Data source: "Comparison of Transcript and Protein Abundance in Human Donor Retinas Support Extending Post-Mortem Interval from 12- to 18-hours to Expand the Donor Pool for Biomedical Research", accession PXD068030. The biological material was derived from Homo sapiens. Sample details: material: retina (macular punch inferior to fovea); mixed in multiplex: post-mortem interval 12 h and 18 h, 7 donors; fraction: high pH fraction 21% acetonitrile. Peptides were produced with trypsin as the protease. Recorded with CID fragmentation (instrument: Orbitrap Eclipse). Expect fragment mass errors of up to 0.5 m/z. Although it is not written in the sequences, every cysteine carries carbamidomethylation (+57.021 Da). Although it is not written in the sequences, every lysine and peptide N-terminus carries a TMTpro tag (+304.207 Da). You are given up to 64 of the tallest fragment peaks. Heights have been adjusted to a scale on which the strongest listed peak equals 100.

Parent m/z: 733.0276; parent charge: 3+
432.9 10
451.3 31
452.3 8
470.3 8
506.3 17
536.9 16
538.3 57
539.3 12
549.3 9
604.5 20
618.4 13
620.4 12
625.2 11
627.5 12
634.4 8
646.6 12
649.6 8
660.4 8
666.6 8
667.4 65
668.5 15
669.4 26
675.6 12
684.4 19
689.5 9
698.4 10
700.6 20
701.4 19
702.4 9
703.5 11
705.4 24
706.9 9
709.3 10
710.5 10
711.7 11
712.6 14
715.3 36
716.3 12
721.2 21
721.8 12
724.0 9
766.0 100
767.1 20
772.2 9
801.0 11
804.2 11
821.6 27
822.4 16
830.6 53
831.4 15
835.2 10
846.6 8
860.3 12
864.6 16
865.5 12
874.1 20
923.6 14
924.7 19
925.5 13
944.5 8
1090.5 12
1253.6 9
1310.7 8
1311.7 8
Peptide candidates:
  NSPGGGGGSDYNYESK (99%)
Modified residues: only the fixed ones
Monoisotopic mass: 2196.0580 Da
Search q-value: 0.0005
Source protein: Interleukin enhancer-binding factor 3 (ILF3, Q12906)
Residues: 791-806
Species: Homo sapiens
Precursor neutral mass: 2196.061 Da
Cleavage: one end was not made by the enzyme
Order not shown by the fragments: N1-S2, P3-G4, G7-D10, N12-Y13
Fragment ions:
ion	m/z
y1	451.3
y2	538.3
y3	667.4
y5	944.5
y10++	712.6
y14++	846.6
b2	506.3
b4	660.4
b10	1090.5
b11	1253.6
b11++	627.5
b13++	766.0
b15++	874.1
b10-H2O++	536.9
y4 or b14++	830.6
y1 M+1	452.3
y2 M+1	539.3
y3 M+1	668.5